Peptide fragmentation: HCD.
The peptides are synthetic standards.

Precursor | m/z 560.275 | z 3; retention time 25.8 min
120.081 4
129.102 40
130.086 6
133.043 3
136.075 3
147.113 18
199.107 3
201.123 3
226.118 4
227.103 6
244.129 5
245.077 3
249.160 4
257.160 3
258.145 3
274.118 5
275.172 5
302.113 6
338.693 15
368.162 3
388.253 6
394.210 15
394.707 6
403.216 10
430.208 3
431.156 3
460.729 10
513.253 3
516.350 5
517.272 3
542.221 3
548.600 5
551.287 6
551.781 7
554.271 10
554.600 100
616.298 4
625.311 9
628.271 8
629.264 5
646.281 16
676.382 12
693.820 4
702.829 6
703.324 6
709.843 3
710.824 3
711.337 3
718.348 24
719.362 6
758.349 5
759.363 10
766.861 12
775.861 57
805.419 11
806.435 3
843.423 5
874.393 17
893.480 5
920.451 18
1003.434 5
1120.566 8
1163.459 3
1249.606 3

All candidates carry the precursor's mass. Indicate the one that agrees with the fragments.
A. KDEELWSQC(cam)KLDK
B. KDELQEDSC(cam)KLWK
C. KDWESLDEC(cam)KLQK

Select C (KDWESLDEC(cam)KLQK).

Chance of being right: 99%
Peak annotations: y1 = 147.113; y2 = 275.172; y3 = 388.253; y4 = 516.350; y5 = 676.382; y5(2+) = 338.693; y6 = 805.419; y6(2+) = 403.216; y7 = 920.451; y7(2+) = 460.729; y8(2+) = 517.272; y9 = 1120.566; y10 = 1249.606; y10(2+) = 625.311; y11(2+) = 718.348; y12(2+) = 775.861; b2 = 244.129; b3 = 430.208; b5 = 646.281; b6 = 759.363; b7 = 874.393; b8 = 1003.434; b9 = 1163.459; b11(2+) = 702.829; b12(2+) = 766.861; y1-H2O = 129.102; y1-NH3 = 130.086; y2-H2O = 257.160; y2-NH3 = 258.145; y6-H2O(2+) = 394.210; y6-NH3(2+) = 394.707; y9-H2O(2+) = 551.781; y10-H2O(2+) = 616.298; y11-NH3(2+) = 709.843; b2-H2O = 226.118; b2-NH3 = 227.103; b4-NH3 = 542.221; b5-H2O = 628.271; b11-H2O(2+) = 693.820; b12-NH3(2+) = 758.349; precursor-H2O(3+) = 554.271; precursor-NH3(3+) = 554.600; int. SL = 201.123; int. DE = 245.077; int. DW-CO = 274.118; int. DW = 302.113; int. DWE = 431.156; Imm-C(cam) = 133.043; b11(2+) iso1 = 703.324